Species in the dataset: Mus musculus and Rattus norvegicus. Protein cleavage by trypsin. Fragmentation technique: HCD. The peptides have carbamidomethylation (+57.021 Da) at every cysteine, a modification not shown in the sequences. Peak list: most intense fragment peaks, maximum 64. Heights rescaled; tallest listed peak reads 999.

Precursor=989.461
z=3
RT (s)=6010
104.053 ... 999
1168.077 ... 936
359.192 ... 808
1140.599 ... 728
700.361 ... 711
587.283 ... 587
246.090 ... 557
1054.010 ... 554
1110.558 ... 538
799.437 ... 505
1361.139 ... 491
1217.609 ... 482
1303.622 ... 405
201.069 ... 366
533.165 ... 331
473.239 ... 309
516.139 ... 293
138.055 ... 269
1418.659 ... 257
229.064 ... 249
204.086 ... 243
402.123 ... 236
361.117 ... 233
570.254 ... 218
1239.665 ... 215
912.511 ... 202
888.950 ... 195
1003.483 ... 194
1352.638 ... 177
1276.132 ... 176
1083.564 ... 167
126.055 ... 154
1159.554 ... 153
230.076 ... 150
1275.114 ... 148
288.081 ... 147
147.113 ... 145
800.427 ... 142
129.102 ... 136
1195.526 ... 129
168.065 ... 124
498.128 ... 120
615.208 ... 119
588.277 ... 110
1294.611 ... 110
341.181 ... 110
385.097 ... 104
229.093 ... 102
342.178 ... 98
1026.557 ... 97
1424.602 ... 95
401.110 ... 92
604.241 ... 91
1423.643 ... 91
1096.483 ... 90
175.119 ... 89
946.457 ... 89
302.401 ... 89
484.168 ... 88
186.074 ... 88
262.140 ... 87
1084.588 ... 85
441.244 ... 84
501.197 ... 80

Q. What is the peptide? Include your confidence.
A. MNN[+0.9840]GDVDLTNDRYSMVGGNLVINNPDK
Confidence in the match: 99%

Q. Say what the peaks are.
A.
  104.053 imm(M)
  129.102 y1-18
  147.113 y1
  229.064 b2-17
  229.093 internal-NN
  230.076 internal-NN[+0.9840]
  246.090 b2
  262.140 y2
  288.081 internal-N[+0.9840]GD
  341.181 y3-18
  342.178 internal-INN
  359.192 y3
  361.117 b3
  401.110 b4-17
  402.123 internal-NN[+0.9840]GD
  441.244 internal-VINN
  473.239 y4
  516.139 b5-17
  533.165 b5
  570.254 y5-17
  587.283 y5
  588.277 y5 13C
  615.208 b6-17
  700.361 y6
  799.437 y7
  800.427 y7 13C
  888.950 y16^2
  912.511 y8
  946.457 y17^2
  1003.483 y18^2
  1026.557 y9
  1054.010 y19^2
  1083.564 y10
  1110.558 y20^2
  1140.599 y11
  1159.554 y21-17^2
  1168.077 y21^2
  1217.609 y22^2
  1239.665 y12
  1275.114 y23^2
  1294.611 y24-18^2
  1303.622 y24^2
  1352.638 y25-17^2
  1361.139 y25^2